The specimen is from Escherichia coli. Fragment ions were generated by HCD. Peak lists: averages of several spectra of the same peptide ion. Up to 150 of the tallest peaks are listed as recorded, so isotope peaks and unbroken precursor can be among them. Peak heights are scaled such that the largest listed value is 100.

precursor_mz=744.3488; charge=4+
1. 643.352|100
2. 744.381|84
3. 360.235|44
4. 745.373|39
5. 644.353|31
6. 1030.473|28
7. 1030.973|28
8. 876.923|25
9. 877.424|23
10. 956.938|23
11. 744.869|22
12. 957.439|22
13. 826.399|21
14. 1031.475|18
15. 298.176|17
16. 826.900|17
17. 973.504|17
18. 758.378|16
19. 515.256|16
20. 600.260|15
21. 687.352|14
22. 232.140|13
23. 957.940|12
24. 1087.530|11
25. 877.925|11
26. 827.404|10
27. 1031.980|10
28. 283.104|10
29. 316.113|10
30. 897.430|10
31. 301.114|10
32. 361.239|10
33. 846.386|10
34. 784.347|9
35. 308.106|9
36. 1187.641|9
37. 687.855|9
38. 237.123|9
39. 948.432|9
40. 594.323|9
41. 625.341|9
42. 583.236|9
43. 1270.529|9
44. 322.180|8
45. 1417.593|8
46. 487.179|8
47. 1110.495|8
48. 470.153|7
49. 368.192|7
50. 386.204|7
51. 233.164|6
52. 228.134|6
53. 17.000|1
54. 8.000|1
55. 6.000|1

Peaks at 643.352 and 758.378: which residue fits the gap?
gap=115.026; residue=aspartate (D); residue mass=115.027

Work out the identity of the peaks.
360.235 y3, 643.352 y6, 322.180 y6 2+, 758.378 y7, 973.504 y9, 1187.641 y11, 594.323 y11 2+, 687.352 y13 2+, 826.399 y15 2+, 876.923 y16 2+, 956.938 y17 2+, 1030.473 y18 2+, 316.113 b3, 487.179 b5, 600.260 b6, 625.341 y6-H2O, 948.432 y17-NH3 2+, 470.153 b5-NH3, 583.236 b6-NH3, 784.347 b8-H2O, 897.430 b9-H2O, 228.134 int. NI, 283.104 int. EGN-H2O, 301.114 int. EGN, 308.106 int. FC[+57.0215], 386.204 int. GNIT, 361.239 y3 M+1, 644.353 y6 M+1, 687.855 y13 2+ M+1, 826.900 y15 2+ M+1, 827.404 y15 2+ M+2, 877.424 y16 2+ M+1, 877.925 y16 2+ M+2, 957.439 y17 2+ M+1, 957.940 y17 2+ M+2, 1030.973 y18 2+ M+1, 1031.475 y18 2+ M+2, 1031.980 y18 2+ M+3

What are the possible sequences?
DAEGNITTIFC[+57.0215]TYDADTLSKDPADGRK
Confidence in the match: 0.99

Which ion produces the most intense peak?
m/z: 643.352 | Ion: y6 | Description: the last 6 residues (PADGRK), charge 1+